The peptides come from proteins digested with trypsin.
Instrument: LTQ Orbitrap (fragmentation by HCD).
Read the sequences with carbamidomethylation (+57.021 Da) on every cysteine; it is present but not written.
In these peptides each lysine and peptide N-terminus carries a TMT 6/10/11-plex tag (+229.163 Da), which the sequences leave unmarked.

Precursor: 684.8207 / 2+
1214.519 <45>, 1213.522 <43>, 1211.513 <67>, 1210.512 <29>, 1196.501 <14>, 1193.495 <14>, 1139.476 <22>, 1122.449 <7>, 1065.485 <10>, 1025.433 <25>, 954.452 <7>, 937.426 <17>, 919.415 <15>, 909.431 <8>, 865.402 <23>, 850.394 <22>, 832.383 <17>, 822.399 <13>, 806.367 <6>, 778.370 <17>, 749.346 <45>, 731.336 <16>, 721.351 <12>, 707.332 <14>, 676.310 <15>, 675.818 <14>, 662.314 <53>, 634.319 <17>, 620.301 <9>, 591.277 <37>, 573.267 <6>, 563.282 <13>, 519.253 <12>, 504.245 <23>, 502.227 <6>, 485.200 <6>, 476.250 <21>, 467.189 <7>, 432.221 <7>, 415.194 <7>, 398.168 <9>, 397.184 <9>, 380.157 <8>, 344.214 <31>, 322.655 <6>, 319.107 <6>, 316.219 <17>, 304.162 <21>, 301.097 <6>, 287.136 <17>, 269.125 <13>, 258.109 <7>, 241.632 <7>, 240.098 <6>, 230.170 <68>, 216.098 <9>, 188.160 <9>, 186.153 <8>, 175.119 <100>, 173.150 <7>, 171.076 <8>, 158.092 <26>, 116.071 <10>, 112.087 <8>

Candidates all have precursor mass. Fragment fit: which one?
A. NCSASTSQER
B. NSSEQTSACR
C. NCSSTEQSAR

Choice A, NCSASTSQER. Matched b and y ions stand at 17 for A, 3 for B and 7 for C.

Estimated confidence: high
Fragment annotation:
- 175.119: y(1)
- 230.170: whole tag
- 662.314: b(4)
- 749.346: b(5)
- 591.277: b(3)
- 344.214: b(1)
- 158.092: y(1)-NH3
- 1025.433: y(9)
- 504.245: b(2)
- 865.402: y(8)
- 850.394: b(6)
- 304.162: y(2)
- 476.250: a(2)
- 937.426: b(7)
- 634.319: a(4)
- 778.370: y(7)
- 832.383: b(6)-H2O
- 316.219: a(1)
- 287.136: y(2)-NH3
- 731.336: b(5)-H2O
- 676.310: p-NH3++
- 919.415: b(7)-H2O
- 675.818: p-H2O++
- 707.332: y(6)
- 822.399: a(6)
- 563.282: a(3)
- 519.253: y(4)
- 721.351: a(5)
- 1065.485: b(8)
- 620.301: y(5)
- 216.098: internal SQ
- 112.087: imm R-NH3
- 909.431: a(7)
- 258.109: internal QE
- 415.194: y(3)-NH3
- 432.221: y(3)
- 240.098: internal QE-H2O
- 319.107: internal CSA
- 502.227: y(4)-NH3
- 573.267: b(3)-H2O
- 301.097: internal CSA-H2O